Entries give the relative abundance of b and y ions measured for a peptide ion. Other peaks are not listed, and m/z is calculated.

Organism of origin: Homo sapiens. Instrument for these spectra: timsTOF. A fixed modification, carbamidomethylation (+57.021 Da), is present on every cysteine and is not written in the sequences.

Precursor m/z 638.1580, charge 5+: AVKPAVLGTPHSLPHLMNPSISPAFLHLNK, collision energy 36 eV
396.261	72% = b4,
470.274	77% = y8²⁺,
511.299	57% = y4,
513.790	67% = y9²⁺,
566.366	54% = b6,
579.835	100% = b12²⁺,
624.383	25% = y5,
636.377	44% = b13²⁺,
679.450	42% = b7,
684.904	38% = b14²⁺,
736.472	36% = b8,
753.433	72% = b15²⁺,
771.451	47% = y6,
784.916	74% = y14²⁺,
837.519	67% = b9,
841.458	25% = y15²⁺,
842.488	65% = y7,
939.541	43% = y8,
1024.559	52% = b20²⁺,
1026.573	33% = y9,
1139.657	70% = y10

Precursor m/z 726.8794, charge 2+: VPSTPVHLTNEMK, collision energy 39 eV
197.128	43% = b2,
284.160	46% = b3,
385.208	100% = b4,
718.388	42% = b7,
971.498	45% = y8,
1068.551	33% = y9,
1169.598	24% = y10,
1256.630	37% = y11

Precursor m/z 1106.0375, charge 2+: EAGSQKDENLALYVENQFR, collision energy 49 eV
322.187	70% = y2,
450.246	63% = y3,
473.199	77% = b5,
564.289	63% = y4,
693.331	11% = y5,
716.321	95% = b7,
792.400	47% = y6,
845.364	42% = b8,
955.463	40% = y7,
1068.547	34% = y8,
1072.491	79% = b10,
1139.584	100% = y9,
1143.528	26% = b11,
1252.668	26% = y10

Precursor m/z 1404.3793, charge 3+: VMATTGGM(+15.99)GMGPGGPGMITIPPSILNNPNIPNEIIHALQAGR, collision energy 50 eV
821.955	61% = y15²⁺,
865.500	37% = y8,
1010.410	18% = b11,
1049.082	64% = y19²⁺,
1189.651	100% = y22²⁺,
1318.723	50% = y12

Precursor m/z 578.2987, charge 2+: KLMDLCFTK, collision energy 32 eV
395.229	57% = y3,
488.254	74% = b4,
555.260	62% = y4,
601.338	100% = b5,
668.344	88% = y5,
761.368	93% = b6,
914.411	47% = y7,
1009.485	18% = b8